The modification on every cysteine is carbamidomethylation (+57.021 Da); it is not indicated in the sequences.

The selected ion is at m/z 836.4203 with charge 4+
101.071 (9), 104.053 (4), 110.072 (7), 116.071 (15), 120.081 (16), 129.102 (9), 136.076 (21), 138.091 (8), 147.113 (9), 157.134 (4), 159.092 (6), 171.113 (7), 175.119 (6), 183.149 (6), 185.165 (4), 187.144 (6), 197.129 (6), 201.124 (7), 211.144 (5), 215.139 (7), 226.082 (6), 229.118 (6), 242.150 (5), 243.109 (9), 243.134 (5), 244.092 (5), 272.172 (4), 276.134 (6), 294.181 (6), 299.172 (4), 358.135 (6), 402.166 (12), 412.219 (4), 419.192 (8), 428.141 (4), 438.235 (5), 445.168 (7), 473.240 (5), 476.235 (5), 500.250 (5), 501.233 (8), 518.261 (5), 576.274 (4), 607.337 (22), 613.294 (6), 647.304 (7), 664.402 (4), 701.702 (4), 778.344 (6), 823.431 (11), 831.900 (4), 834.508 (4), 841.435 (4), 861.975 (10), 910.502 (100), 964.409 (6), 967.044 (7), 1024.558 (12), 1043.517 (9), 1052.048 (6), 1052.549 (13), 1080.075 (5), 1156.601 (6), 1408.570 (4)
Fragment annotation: [(101.071, "a1+"), (104.053, "Imm-M"), (110.072, "Imm-H"), (120.081, "Imm-F"), (129.102, "y1-H2O+"), (136.076, "Imm-Y"), (147.113, "y1+"), (171.113, "internal LG"), (183.149, "internal LP-CO"), (197.129, "internal PV"), (201.124, "internal SL"), (211.144, "internal LP"), (229.118, "internal EV"), (243.109, "internal NQ"), (244.092, "internal QD"), (276.134, "b2+"), (294.181, "internal PPV"), (358.135, "internal NQD"), (412.219, "y7++"), (438.235, "internal PPVGS"), (445.168, "internal SNQD"), (476.235, "y4+"), (607.337, "y17+++"), (613.294, "y5+"), (823.431, "y7+"), (831.900, "precursor-H2O++++"), (861.975, "y16++"), (910.502, "y17++"), (967.044, "y18++"), (1024.558, "y19++"), (1043.517, "y9+"), (1080.075, "y20-NH3++"), (1156.601, "y10+")]
Putative peptide: QFEVEM(ox)DASNQDLPPVGSLILGYPIHEAEK 0.90
PTMs: oxidation on M6
Chemical formula: C148H228N36O50S
Error: +11.8 ppm
Explained intensity: 66%
Taxon: Bacillus subtilis
Precursor neutral mass: 3341.652 Da
Residues the ladder does not order: Q1-F2, E3-Q11, P15-I20, G22-Y23, P24-I25, E27-E29

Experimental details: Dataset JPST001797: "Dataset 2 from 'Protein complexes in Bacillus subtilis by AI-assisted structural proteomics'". The sample derives from Bacillus subtilis subsp. subtilis str. 168. In-cell DSSO crosslinking, lysis, insoluble debris fraction, tryptic digestion, SCX enrichment/fractionation then peptide SEC; LC-MS/MS on Q Exactive HF with Ultimate 3000 UHPLC. The sample: strain: 168; material: cell debris (insoluble fraction); treatment: in-cell crosslinking with DSSO; fraction: SCX 1, SEC 6. The peptides result from digestion with trypsin. Analysis was carried out on Q Exactive HF.